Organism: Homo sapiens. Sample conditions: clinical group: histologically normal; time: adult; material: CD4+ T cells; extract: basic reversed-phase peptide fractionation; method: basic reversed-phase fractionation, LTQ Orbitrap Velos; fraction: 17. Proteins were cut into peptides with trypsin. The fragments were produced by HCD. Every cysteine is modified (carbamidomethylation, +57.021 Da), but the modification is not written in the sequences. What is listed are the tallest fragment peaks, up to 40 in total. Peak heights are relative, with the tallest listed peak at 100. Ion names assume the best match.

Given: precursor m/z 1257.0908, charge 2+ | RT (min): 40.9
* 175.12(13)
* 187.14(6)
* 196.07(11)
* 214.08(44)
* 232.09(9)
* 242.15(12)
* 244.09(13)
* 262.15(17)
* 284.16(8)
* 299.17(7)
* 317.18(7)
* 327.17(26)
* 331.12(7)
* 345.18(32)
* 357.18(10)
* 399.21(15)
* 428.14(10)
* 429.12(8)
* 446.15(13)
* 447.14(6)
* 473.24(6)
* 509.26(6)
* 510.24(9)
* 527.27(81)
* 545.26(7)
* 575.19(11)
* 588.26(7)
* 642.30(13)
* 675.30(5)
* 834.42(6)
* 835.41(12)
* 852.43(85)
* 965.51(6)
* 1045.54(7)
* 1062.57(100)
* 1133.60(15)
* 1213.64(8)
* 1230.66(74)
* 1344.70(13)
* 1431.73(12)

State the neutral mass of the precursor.
First m/z − 1.00728, then × 2: 2512.167 Da.

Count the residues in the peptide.
Length: 22 residues.

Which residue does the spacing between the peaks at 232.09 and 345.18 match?
The step is 113.09; leucine or isoleucine (L/I) has residue mass 113.08 and matches it.

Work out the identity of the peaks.
m/z 175.12: y1
m/z 262.15: y2
m/z 399.21: y3
m/z 527.27: y4
m/z 642.30: y5
m/z 852.43: y7
m/z 965.51: y8
m/z 1062.57: y9
m/z 1133.60: y10
m/z 1230.66: y11
m/z 1344.70: y12
m/z 1431.73: y13
m/z 232.09: b2
m/z 345.18: b3
m/z 473.24: b4
m/z 588.26: b5
m/z 675.30: b6
m/z 509.26: y4-18
m/z 510.24: y4-17
m/z 834.42: y7-18
m/z 835.41: y7-17
m/z 1045.54: y9-17
m/z 1213.64: y11-17
m/z 214.08: b2-18
m/z 327.17: b3-18
m/z 317.18: a3
m/z 242.15: internal-LQ
m/z 244.09: internal-QD
m/z 331.12: internal-QDS
m/z 357.18: internal-LQD
m/z 446.15: internal-QDSD
m/z 447.14: internal-DSDE

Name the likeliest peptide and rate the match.
[+43.0058]-STLQDSDEYSNPAPLPLDQHSR - 99%

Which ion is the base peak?
The peak at m/z 1062.57 is the ion y9, which here means the last 9 residues (PLPLDQHSR), charge 1+.

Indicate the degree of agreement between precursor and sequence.
theoretical_mz=1257.0806; error=+8.1 ppm.

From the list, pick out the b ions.
b2, b3, b4, b5 and b6.

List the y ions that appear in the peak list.
y1, y2, y3, y4, y5, y7, y8, y9, y10, y11, y12 and y13.